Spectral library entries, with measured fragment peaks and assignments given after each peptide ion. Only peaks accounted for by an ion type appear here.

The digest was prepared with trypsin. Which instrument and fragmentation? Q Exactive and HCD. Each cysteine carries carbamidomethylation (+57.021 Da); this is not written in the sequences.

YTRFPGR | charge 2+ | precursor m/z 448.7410
70.066(29) = imm(P),
74.061(5) = imm(T),
112.087(16) = imm(R-NH3),
120.081(14) = imm(F),
136.076(100) = imm(Y),
158.092(7) = y(1)-NH3,
175.119(25) = y(1),
237.123(15) = a(2),
265.118(8) = b(2),
329.193(14) = y(3),
421.219(7) = b(3),
439.735(12) = precursor-H2O++,
440.230(13) = precursor-NH3++,
476.262(19) = y(4),
615.336(13) = y(5)-NH3,
716.383(17) = y(6)-NH3,
722.362(4) = b(6)
Assignment confidence: 90%

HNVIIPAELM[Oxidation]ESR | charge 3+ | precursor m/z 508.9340
110.072(60) = imm(H),
175.119(36) = y(1),
252.109(54) = b(2),
262.151(34) = y(2),
298.140(25) = internal PAE,
333.167(23) = b(3)-H2O,
351.177(72) = b(3),
391.193(23) = y(3),
464.262(100) = b(4),
474.230(22) = y(4)-CH4SO,
474.726(21) = y(8)++,
538.229(31) = y(4),
577.346(80) = b(5),
587.315(27) = y(5)-CH4SO,
651.312(21) = y(5),
716.357(25) = y(6)-CH4SO,
780.354(21) = y(6),
787.393(27) = y(7)-CH4SO,
851.392(20) = y(7),
884.447(33) = y(8)-CH4SO,
948.445(19) = y(8)
Assignment confidence: 99%

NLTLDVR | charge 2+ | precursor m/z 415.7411
72.081(11) = imm(V),
74.061(4) = imm(T),
86.097(100) = imm(L/I),
87.056(5) = a(1),
88.040(9) = imm(D),
175.119(10) = y(1),
200.139(24) = a(2),
228.134(4) = b(2),
257.160(3) = y(2)-NH3,
274.187(23) = y(2),
330.166(3) = internal TLD,
389.214(3) = y(3),
502.298(4) = y(4),
603.346(30) = y(5),
716.430(5) = y(6)
Assignment confidence: 99%

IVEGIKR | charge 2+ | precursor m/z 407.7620
72.081(20) = imm(V),
84.081(6) = imm(K-NH3),
86.097(100) = imm(L/I),
102.055(2) = imm(E),
112.087(1) = imm(R-NH3),
175.119(14) = y(1),
185.165(59) = a(2),
201.123(3) = internal VE-CO,
213.160(19) = b(2),
229.118(3) = internal VE,
237.163(1) = y(4)++,
286.187(1) = y(2)-NH3,
292.679(8) = y(5)-H2O++,
301.684(5) = y(5)++,
303.214(2) = y(2),
351.218(13) = y(6)++,
473.319(17) = y(4),
584.351(3) = y(5)-H2O,
602.361(41) = y(5),
701.430(10) = y(6)
Assignment confidence: 95%

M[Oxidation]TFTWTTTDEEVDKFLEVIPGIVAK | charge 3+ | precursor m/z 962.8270
201.123(14) = y(2)-NH3,
218.150(19) = y(2),
221.095(19) = a(2),
231.080(9) = b(2)-H2O,
249.090(65) = b(2),
268.165(20) = internal IPG,
288.134(11) = internal TW,
317.218(18) = y(3),
332.161(8) = b(3)-CH4SO,
367.234(14) = internal VIPG,
396.159(21) = b(3),
438.272(9) = internal PGIVA,
479.197(15) = b(4)-H2O,
497.207(11) = b(4),
584.377(100) = y(6),
697.461(19) = y(7),
796.526(9) = y(8),
925.572(14) = y(9),
1038.660(11) = y(10),
1052.065(9) = y(19)++,
1052.566(13) = y(19)++ iso1,
1102.592(22) = y(20)++,
1185.726(13) = y(11),
1195.628(11) = y(21)++,
1196.130(21) = y(21)++ iso1,
1246.152(9) = y(22)++,
1246.653(16) = y(22)++ iso1
Assignment confidence: 99%

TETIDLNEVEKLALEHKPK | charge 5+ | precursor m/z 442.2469
187.144(38) = internal TI-CO,
201.123(69) = internal ID-CO,
203.103(50) = a(2),
215.139(19) = internal TI,
216.098(24) = internal NE-CO,
226.155(25) = y(2)-H2O,
229.118(18) = internal ID,
231.098(100) = b(2),
244.093(29) = internal NE,
244.166(72) = y(2),
255.163(14) = y(4)++,
266.161(39) = internal HK,
314.135(72) = b(3)-H2O,
330.166(41) = internal TID,
332.145(65) = b(3),
372.260(17) = y(3),
411.745(18) = y(7)++,
427.219(29) = b(4)-H2O,
445.230(15) = b(4),
509.320(26) = y(4),
512.291(15) = y(13)+++,
532.335(17) = y(9)++,
542.246(23) = b(5)-H2O,
560.257(37) = b(5),
596.857(30) = y(10)++,
638.362(26) = y(5),
646.392(36) = y(11)++,
710.912(20) = y(12)++,
751.448(17) = y(6),
767.932(23) = y(13)++,
822.483(24) = y(7),
935.566(16) = y(8)
Assignment confidence: 99%